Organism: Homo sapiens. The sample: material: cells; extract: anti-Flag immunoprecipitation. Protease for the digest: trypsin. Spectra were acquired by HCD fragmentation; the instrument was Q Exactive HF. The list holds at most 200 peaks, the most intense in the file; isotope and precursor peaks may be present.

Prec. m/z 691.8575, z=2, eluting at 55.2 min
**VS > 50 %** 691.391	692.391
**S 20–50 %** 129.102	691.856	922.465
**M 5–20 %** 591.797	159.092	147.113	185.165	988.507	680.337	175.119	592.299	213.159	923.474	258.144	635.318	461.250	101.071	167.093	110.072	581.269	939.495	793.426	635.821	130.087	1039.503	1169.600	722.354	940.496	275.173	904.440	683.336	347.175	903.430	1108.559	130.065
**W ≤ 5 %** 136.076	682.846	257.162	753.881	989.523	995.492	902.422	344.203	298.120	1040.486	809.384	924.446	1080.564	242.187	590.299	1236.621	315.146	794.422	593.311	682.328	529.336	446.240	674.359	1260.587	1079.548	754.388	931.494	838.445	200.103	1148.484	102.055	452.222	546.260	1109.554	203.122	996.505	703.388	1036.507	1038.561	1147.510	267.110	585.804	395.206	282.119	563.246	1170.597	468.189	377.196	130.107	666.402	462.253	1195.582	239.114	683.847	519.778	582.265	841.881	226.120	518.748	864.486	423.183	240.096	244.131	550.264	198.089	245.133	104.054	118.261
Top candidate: no confident match